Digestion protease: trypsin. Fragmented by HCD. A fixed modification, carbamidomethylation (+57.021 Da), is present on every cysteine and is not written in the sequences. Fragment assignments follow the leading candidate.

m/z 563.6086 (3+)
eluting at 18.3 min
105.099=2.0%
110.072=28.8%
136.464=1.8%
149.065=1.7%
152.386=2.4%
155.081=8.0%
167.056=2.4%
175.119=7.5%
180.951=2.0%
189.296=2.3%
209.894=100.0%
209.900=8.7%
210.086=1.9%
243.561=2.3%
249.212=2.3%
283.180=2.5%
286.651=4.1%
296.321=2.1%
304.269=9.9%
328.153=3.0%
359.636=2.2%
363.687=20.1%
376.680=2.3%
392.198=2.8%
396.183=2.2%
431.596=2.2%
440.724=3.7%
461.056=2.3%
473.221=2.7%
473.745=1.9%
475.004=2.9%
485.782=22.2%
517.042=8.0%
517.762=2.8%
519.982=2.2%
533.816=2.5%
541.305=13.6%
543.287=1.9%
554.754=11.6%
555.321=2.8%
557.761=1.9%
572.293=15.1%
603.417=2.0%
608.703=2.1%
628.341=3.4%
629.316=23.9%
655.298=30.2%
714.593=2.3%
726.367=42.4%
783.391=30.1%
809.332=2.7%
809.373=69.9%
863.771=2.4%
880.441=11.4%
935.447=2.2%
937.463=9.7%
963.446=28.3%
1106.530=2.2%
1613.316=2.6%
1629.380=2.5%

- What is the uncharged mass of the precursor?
  Using (m/z − 1.00728) × 3, the mass is 1687.804 Da.

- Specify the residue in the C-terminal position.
  Arginine (R)

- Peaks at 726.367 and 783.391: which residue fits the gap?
  The spacing comes out at 57.024. That corresponds to glycine (G), residue mass 57.021.

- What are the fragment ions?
  175.119: y1 +R, 572.293: y4 +PYH, 286.651: y4 2+, 629.316: y5 +G, 726.367: y6 +P, 363.687: y6 2+, 783.391: y7 +G, 392.198: y7 2+, 880.441: y8 +P, 440.724: y8 2+, 937.463: y9 +G, 517.762: y10 2+ +P, 655.298: b7, 328.153: b7 2+, 376.680: b8 2+ +P, 809.373: b9 +G, 963.446: b11 +PG, 396.183: b9-H2O 2+, 473.221: b11-H2O 2+, 935.447: a11, 155.081: int GP, 110.072: imm. H

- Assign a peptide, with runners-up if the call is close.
  (ac)-GGPMRGGPGPGPGPYHR (99%)

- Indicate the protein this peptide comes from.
  Serine/threonine-protein phosphatase 1 regulatory subunit 10 (PPP1R10, Q96QC0), residues 689 to 705.